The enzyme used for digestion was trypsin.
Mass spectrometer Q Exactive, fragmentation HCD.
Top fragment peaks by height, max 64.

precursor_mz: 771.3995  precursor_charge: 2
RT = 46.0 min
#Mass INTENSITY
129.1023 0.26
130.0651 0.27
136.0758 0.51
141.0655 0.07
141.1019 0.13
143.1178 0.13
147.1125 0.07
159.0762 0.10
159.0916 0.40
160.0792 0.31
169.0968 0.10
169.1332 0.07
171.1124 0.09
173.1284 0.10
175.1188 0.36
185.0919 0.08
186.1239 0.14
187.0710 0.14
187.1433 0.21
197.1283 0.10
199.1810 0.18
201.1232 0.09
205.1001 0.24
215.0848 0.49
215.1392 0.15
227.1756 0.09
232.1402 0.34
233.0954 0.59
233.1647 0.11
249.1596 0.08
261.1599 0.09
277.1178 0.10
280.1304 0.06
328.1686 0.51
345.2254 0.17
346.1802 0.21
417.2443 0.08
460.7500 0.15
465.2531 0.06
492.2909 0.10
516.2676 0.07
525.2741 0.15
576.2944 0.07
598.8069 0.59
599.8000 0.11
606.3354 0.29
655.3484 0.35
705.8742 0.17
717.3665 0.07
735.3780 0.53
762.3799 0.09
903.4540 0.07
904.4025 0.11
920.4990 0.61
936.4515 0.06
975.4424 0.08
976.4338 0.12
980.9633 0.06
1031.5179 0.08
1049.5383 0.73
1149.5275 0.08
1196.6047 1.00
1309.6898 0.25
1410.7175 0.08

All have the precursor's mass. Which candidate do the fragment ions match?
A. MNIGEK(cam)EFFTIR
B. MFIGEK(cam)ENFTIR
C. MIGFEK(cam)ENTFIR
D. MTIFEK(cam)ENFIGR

D, which is MTIFEK(cam)ENFIGR.

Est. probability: 90%
Annotation: 175.12 is y1 | 232.14 is y2 | 345.23 is y3 | 492.29 is y4 | 606.34 is y5 | 735.38 is y6 | 920.50 is y7 | 460.75 is y7++ | 1049.54 is y8 | 525.27 is y8++ | 1196.60 is y9 | 598.81 is y9++ | 1309.69 is y10 | 655.35 is y10++ | 705.87 is y11++ | 233.10 is b2 | 346.18 is b3 | 936.45 is b7 | 717.37 is y6-H2O | 1031.52 is y8-H2O | 516.27 is y8-H2O++ | 215.08 is b2-H2O | 328.17 is b3-H2O | 205.10 is a2 | 762.38 is p-H2O++ | 143.12 is int IG-CO | 171.11 is int IG | 187.14 is int TI-CO | 197.13 is int TI-H2O | 215.14 is int TI | 233.16 is int IF-CO | 261.16 is int IF | 277.12 is int FE